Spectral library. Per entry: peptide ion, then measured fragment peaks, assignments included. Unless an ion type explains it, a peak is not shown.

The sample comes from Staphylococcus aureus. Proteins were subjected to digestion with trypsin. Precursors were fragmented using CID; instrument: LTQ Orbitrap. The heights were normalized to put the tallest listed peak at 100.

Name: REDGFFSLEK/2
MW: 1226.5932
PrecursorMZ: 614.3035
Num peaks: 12
258.145 16 y2-H2O
401.178 49 b3
476.272 17 y4
605.300 32 parent-H2O++
605.794 38 parent-NH3++
752.337 35 b6
821.359 25 b7-H2O
827.428 68 y7
839.370 35 b7
924.455 19 y8-H2O
952.453 80 b8
1081.495 100 b9
Confidence: secure, 99%

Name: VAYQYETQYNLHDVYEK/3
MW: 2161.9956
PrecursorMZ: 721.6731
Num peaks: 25
292.129 9 internal YQ
334.176 3 b3
445.207 3 b4-NH3
462.234 5 b4
590.784 6 y9++
625.298 6 b5
646.298 2 y10-NH3++
654.812 3 y10++
664.970 74 y15+++
705.338 11 y11++
754.339 3 b6
760.848 4 y12-H2O++
761.356 5 y12-H2O++ isotope
769.859 32 y12++
790.371 2 y6
842.881 2 y13-NH3++
851.391 86 y13++
906.414 8 y14-H2O++
906.909 13 y14-NH3++
915.421 36 y14++
988.441 3 y15-NH3++
996.952 100 y15++
1008.946 2 b16++
1017.498 2 y8
1032.470 24 y16++
Confidence: secure, 99%